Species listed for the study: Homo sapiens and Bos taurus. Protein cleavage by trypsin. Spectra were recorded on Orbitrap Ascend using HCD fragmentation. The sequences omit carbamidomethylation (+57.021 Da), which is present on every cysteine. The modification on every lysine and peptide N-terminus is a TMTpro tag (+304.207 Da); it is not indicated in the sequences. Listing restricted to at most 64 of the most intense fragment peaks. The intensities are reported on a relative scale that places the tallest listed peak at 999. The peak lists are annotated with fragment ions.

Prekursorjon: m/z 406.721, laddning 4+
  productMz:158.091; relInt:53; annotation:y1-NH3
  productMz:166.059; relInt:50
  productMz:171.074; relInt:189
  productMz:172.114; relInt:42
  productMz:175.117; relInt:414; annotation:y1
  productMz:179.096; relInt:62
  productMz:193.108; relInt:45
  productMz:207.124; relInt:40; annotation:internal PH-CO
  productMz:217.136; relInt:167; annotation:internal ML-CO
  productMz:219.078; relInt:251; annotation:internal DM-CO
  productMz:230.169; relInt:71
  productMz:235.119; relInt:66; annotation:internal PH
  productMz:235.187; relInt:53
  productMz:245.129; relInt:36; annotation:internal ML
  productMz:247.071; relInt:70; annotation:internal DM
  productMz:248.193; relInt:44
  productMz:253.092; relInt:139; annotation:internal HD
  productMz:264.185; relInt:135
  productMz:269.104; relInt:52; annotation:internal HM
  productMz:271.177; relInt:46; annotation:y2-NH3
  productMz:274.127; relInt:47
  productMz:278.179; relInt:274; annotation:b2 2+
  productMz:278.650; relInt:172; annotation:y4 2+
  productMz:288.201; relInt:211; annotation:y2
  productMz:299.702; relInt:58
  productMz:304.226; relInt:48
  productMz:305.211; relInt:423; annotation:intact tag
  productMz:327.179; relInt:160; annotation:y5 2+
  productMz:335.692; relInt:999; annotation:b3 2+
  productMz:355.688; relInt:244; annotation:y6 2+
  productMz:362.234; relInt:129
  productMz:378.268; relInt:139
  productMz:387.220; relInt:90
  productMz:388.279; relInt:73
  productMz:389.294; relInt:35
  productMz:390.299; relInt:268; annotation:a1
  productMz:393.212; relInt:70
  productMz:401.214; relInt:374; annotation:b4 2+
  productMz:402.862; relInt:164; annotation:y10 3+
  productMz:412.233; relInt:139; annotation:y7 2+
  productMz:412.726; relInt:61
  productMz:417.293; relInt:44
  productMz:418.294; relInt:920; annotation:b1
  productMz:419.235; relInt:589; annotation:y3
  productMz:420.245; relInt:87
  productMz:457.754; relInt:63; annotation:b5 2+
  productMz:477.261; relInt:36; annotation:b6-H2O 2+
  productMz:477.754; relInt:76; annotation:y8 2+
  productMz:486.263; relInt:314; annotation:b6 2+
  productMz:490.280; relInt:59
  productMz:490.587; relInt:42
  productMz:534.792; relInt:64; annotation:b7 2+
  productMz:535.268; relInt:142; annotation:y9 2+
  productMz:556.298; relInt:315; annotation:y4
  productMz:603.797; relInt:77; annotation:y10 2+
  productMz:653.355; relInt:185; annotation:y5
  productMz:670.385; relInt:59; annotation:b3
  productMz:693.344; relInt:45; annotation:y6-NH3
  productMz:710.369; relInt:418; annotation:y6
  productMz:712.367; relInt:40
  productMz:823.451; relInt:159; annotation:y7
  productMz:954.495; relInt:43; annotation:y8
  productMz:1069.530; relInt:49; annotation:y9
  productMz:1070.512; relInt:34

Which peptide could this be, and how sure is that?
LHDMLGPHMLR
Confidence in the match: 99%
Runners-up: none

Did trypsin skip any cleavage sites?
No missed sites.

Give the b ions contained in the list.
b1, b2, b3, b4, b5, b6 and b7.

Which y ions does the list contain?
y1, y2, y3, y4, y5, y6, y7, y8, y9 and y10.